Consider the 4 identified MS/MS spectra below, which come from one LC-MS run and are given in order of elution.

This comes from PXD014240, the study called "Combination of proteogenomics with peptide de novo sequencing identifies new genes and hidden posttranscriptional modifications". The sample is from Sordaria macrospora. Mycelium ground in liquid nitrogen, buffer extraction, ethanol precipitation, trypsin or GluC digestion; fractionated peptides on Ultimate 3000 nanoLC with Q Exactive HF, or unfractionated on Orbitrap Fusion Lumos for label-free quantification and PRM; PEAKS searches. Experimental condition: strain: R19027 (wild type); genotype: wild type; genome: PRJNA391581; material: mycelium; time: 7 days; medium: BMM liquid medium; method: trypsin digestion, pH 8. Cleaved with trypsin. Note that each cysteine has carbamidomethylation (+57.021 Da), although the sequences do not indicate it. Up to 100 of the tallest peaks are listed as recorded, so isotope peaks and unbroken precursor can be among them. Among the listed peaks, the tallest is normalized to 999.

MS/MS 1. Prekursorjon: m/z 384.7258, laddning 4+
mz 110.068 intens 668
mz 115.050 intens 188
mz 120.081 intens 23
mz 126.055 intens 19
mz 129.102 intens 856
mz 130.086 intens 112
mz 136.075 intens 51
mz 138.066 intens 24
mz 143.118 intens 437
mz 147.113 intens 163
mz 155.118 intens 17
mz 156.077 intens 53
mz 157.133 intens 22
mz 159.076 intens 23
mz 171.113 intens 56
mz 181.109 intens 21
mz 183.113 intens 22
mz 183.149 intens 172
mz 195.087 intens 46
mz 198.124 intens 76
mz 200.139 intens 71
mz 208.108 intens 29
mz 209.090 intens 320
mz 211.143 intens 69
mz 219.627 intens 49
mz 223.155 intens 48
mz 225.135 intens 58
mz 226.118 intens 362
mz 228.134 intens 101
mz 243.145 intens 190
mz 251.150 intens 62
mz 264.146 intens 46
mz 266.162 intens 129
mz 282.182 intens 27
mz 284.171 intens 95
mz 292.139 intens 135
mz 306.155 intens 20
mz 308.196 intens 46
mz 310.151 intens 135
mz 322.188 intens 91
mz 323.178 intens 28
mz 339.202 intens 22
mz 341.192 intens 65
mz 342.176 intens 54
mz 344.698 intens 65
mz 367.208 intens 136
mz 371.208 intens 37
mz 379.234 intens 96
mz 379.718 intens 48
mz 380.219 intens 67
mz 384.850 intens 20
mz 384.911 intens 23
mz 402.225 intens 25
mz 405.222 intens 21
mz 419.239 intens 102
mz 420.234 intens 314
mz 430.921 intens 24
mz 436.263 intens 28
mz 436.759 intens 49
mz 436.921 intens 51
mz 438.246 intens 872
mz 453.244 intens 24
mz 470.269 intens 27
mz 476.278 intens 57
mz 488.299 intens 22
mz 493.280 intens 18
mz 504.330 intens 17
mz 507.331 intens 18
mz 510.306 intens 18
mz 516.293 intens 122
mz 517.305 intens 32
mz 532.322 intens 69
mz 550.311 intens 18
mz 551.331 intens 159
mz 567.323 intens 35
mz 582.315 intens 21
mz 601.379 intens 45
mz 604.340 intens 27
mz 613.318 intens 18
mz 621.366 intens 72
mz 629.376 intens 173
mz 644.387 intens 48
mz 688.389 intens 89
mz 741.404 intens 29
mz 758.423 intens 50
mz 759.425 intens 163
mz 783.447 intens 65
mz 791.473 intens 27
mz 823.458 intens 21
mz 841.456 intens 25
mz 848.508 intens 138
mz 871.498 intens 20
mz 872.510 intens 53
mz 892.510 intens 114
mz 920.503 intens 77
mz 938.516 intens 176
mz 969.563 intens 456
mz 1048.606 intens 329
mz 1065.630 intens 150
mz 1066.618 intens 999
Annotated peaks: 147.11 y(1)+ | 284.17 y(2)+ | 341.19 y(3)+ | 438.25 y(4)+ | 219.63 y(4)++ | 551.33 y(5)+ | 688.39 y(6)+ | 344.70 y(6)++ | 759.43 y(7)+ | 380.22 y(7)++ | 872.51 y(8)+ | 436.76 y(8)++ | 969.56 y(9)+ | 1066.62 y(10)+ | 436.92 y(12)+++ | 115.05 b(2)+ | 228.13 b(3)+ | 342.18 b(4)+ | 470.27 b(5)+ | 567.32 b(6)+ | 848.51 b(9)+ | 493.28 b(10)++ | 129.10 y(1)-H2O+ | 130.09 y(1)-NH3+ | 266.16 y(2)-H2O+ | 420.23 y(4)-H2O+ | 453.24 b(5)-NH3+ | 200.14 a(3)+ | 282.18 PIA internal | 292.14 PGH internal | 308.20 PPI internal | 322.19 IAH internal | 379.23 PPIA internal | 405.22 HLPG internal | 419.24 PIAH internal | 516.29 PPIAH internal | 532.32 PIAHL internal | 629.38 PPIAHL internal
Potential peptides: {"GGINKPPIAHLPGHK": "99%"}
Chemical formula: C70H114N22O17; Matched intensity: 56%; Backbone bonds with an ion: 13 of 14; Taxon: Sordaria macrospora

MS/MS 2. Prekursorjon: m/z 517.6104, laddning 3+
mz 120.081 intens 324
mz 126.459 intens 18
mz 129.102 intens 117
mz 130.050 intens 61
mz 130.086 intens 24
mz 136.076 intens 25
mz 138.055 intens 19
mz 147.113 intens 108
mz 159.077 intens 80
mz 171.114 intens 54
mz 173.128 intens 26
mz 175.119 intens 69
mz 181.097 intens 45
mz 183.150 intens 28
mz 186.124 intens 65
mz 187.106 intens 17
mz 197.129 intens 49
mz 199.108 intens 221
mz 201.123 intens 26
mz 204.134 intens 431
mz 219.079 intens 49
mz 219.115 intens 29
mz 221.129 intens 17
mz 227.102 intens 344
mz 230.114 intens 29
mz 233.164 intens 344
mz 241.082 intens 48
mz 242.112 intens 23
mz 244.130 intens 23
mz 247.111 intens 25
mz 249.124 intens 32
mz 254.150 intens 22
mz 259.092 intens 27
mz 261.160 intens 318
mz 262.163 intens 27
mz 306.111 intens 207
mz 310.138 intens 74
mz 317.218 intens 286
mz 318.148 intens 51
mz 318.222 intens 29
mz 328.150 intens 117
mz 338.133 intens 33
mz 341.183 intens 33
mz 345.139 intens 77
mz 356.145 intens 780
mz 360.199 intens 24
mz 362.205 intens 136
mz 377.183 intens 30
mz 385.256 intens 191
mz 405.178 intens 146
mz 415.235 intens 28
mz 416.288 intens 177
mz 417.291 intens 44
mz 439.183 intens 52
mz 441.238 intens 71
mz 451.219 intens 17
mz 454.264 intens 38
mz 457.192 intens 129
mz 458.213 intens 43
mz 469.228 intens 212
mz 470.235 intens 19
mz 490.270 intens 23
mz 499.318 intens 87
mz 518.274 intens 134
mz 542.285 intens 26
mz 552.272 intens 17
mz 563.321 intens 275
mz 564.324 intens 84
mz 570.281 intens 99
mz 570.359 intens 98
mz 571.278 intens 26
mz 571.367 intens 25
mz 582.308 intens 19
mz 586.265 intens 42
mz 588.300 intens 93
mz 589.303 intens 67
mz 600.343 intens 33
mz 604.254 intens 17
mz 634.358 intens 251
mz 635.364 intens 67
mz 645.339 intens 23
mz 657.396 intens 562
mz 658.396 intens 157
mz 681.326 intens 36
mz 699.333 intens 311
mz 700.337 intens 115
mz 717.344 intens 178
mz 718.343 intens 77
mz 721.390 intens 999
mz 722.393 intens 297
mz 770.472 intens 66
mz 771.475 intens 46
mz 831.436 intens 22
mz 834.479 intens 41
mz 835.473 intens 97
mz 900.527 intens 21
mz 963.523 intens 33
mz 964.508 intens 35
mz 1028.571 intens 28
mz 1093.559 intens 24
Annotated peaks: 147.11 y(1)+ | 204.13 y(2)+ | 317.22 y(3)+ | 416.29 y(4)+ | 563.32 y(5)+ | 634.36 y(6)+ | 721.39 y(7)+ | 834.48 y(8)+ | 963.52 y(9)+ | 261.16 b(2)+ | 362.21 b(3)+ | 588.30 b(5)+ | 717.34 b(6)+ | 129.10 y(1)-H2O+ | 130.09 y(1)-NH3+ | 186.12 y(2)-H2O+ | 187.11 y(2)-NH3+ | 570.36 y(6)-CH4SO+ | 657.40 y(7)-CH4SO+ | 770.47 y(8)-CH4SO+ | 699.33 b(6)-H2O+ | 233.16 a(2)+ | 159.08 SA internal | 171.11 LG internal | 173.13 IS-CO internal | 181.10 TP-H2O internal | 199.11 TP internal | 201.12 IS internal | 219.08 AM[Oxidation] internal | 219.12 M[Oxidation]V-CO internal | 221.13 FT-CO internal | 227.10 PE internal | 241.08 EE-H2O internal | 247.11 M[Oxidation]V internal | 249.12 FT internal | 259.09 EE internal | 306.11 SAM[Oxidation] internal | 310.14 TPE-H2O internal | 318.15 AM[Oxidation]V internal | 328.15 TPE internal | 338.13 PEE-H2O internal | 356.15 PEE internal | 405.18 SAM[Oxidation]V internal | 457.19 TPEE internal | 469.23 PEEI internal | 120.08 imm F | 262.16 b(2)+ 13C | 318.22 y(3)+ 13C | 417.29 y(4)+ 13C | 470.24 PEEI internal 13C | 564.32 y(5)+ 13C | 571.37 y(6)-CH4SO+ 13C | 589.30 b(5)+ 13C | 635.36 y(6)+ 13C | 658.40 y(7)-CH4SO+ 13C | 700.34 b(6)-H2O+ 13C | 718.34 b(6)+ 13C | 722.39 y(7)+ 13C | 771.48 y(8)-CH4SO+ 13C
Potential peptides: {"IFTPEEISAM[Oxidation]VLGK": "99%"}
Chemical formula: C70H115N15O22S; Matched intensity: 84%; Backbone bonds with an ion: 11 of 13; Taxon: Sordaria macrospora

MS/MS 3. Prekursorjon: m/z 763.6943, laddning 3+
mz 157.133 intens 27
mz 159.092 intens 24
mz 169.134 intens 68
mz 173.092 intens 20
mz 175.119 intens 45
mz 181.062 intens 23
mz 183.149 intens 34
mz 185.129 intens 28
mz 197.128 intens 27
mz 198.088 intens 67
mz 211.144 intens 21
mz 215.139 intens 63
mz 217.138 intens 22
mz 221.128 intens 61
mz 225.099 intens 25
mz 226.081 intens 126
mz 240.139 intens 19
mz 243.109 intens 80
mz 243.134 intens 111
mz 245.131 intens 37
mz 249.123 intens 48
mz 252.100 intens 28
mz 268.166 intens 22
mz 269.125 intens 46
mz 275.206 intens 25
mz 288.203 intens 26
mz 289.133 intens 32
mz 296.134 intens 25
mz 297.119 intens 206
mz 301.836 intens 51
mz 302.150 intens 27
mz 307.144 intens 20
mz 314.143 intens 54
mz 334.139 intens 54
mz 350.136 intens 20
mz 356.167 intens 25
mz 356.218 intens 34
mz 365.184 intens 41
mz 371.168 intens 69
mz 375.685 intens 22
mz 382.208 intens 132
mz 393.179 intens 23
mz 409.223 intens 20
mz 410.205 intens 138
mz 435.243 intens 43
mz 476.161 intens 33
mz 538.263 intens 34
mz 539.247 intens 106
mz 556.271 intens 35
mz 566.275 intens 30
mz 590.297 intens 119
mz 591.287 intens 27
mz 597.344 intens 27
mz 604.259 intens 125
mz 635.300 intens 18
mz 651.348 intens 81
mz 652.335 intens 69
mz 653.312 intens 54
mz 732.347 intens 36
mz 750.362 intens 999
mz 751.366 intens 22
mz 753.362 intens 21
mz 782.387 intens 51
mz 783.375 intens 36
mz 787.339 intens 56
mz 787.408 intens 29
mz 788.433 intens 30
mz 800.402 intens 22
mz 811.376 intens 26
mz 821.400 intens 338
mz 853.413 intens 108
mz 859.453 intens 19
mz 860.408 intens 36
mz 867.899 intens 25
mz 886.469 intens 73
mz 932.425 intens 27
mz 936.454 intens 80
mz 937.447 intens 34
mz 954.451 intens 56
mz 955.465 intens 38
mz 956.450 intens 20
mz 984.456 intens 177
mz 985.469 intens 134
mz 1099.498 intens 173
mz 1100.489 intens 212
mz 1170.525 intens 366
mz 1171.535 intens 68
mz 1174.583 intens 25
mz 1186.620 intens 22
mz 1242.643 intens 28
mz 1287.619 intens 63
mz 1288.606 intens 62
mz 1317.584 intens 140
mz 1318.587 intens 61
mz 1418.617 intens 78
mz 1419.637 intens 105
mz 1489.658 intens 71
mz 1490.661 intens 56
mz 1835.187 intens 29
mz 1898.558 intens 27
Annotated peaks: 275.21 y(2)+ | 435.24 y(3)+ | 566.28 y(4)+ | 653.31 y(5)+ | 750.36 y(6)+ | 375.69 y(6)++ | 821.40 y(7)+ | 984.46 y(8)+ | 1099.50 y(9)+ | 1170.53 y(10)+ | 1317.58 y(11)+ | 1418.62 y(12)+ | 1489.66 y(13)+ | 243.11 b(2)+ | 314.14 b(3)+ | 556.27 b(5)+ | 800.40 b(7)+ | 635.30 y(5)-H2O+ | 732.35 y(6)-H2O+ | 225.10 b(2)-H2O+ | 226.08 b(2)-NH3+ | 296.13 b(3)-H2O+ | 297.12 b(3)-NH3+ | 409.22 b(4)-H2O+ | 410.21 b(4)-NH3+ | 538.26 b(5)-H2O+ | 539.25 b(5)-NH3+ | 651.35 b(6)-H2O+ | 652.34 b(6)-NH3+ | 782.39 b(7)-H2O+ | 783.38 b(7)-NH3+ | 853.41 b(8)-H2O+ | 954.45 b(9)-H2O+ | 1287.62 b(12)-H2O+ | 1288.61 b(12)-NH3+ | 157.13 AL-CO internal | 173.09 AT internal | 185.13 AL internal | 215.14 LE-CO internal | 217.14 LM-CO internal | 221.13 TF-CO internal | 243.13 LE internal | 245.13 LM internal | 249.12 TF internal | 289.13 CK internal | 334.14 FAD internal | 350.14 ADY internal | 356.22 LEL internal | 476.16 PSMC internal | 604.26 PSMCK internal | 751.37 y(6)+ 13C | 1171.54 y(10)+ 13C | 1318.59 y(11)+ 13C | 1490.66 y(13)+ 13C
Potential peptides: {"QNALELMATFADYAPSMCKK": "99%"}
Chemical formula: C99H157N25O31S3; Matched intensity: 70%; Backbone bonds with an ion: 15 of 19; Taxon: Sordaria macrospora

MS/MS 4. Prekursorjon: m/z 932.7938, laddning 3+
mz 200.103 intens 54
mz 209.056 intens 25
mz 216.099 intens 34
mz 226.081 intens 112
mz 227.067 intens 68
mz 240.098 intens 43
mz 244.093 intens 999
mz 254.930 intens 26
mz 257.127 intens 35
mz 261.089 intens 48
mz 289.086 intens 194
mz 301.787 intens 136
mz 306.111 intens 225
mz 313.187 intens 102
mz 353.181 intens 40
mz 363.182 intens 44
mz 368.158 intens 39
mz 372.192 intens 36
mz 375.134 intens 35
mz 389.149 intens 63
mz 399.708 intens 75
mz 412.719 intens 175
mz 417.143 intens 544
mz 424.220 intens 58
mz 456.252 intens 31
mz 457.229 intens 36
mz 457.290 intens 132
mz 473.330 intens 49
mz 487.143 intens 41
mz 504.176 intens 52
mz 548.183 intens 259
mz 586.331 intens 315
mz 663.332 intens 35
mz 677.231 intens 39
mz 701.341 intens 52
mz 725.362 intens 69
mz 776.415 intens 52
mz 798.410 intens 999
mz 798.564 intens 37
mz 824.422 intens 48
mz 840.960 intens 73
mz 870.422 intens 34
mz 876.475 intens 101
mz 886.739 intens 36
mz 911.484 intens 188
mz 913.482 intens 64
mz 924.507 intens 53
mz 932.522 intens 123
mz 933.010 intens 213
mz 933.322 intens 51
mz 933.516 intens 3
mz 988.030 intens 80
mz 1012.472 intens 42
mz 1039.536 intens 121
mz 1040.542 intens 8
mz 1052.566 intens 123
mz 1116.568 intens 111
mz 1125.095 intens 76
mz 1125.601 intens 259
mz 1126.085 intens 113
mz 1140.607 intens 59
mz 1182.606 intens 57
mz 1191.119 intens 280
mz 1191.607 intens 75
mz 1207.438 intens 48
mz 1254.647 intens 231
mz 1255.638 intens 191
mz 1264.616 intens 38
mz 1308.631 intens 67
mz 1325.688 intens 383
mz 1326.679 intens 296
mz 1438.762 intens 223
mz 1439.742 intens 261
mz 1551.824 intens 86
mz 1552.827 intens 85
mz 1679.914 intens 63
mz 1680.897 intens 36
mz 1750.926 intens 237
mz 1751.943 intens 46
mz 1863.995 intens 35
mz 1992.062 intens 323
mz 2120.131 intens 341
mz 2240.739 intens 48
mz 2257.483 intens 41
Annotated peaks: 457.29 y(4)+ | 586.33 y(5)+ | 798.41 y(7)+ | 399.71 y(7)++ | 911.48 y(8)+ | 456.25 y(8)++ | 1039.54 y(9)+ | 1140.61 y(10)+ | 1254.65 y(11)+ | 1325.69 y(12)+ | 663.33 y(12)++ | 1438.76 y(13)+ | 1551.82 y(14)+ | 776.42 y(14)++ | 1679.91 y(15)+ | 1750.93 y(16)+ | 1864.00 y(17)+ | 1992.06 y(18)+ | 2120.13 y(19)+ | 1125.10 y(20)++ | 289.09 b(2)+ | 417.14 b(3)+ | 548.18 b(4)+ | 677.23 b(5)+ | 1308.63 y(12)-NH3+ | 988.03 y(18)-NH3++ | 1116.57 y(20)-NH3++ | 261.09 a(2)+ | 389.15 a(3)+ | 200.10 AQ internal | 216.10 NT internal | 244.09 DQ internal | 313.19 QLA internal | 375.13 DQM internal | 504.18 DQME internal | 1040.54 y(9)+ 13C | 1552.83 y(14)+ 13C | 1751.94 y(16)+ 13C
Potential peptides: {"[Acetyl]-MDQMEQQLAQLLANTQLPDEGPRK": "99%"}
Chemical formula: C117H194N34O41S2; Matched intensity: 63%; Backbone bonds with an ion: 18 of 23; Taxon: Sordaria macrospora